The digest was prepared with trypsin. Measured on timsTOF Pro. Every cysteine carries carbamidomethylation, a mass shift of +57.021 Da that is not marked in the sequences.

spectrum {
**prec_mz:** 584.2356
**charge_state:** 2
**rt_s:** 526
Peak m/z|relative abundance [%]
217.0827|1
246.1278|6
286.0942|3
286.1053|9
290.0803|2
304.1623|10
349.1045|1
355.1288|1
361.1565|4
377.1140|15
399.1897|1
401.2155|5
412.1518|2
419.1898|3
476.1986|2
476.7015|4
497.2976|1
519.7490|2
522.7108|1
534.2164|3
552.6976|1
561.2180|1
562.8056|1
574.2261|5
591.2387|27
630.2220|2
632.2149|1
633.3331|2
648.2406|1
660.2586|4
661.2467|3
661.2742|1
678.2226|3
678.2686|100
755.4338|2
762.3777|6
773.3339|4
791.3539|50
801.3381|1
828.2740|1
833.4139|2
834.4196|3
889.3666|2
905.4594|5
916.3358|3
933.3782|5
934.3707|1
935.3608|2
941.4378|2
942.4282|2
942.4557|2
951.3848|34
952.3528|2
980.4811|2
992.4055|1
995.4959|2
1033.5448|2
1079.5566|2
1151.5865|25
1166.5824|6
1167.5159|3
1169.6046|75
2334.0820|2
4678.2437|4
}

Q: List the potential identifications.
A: SECLSGDDER [0.99]

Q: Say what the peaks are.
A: 217.0827 (b2), 290.0803 (int(EC)), 304.1623 (y2), 361.1565 (int(CLS)), 377.1140 (b3), 419.1898 (y3), 476.1986 (y8 2+), 534.2164 (y4), 591.2387 (y5), 660.2586 (y6-H2O), 661.2467 (y6-NH3), 678.2686 (y6), 791.3539 (y7), 933.3782 (y8-H2O), 951.3848 (y8)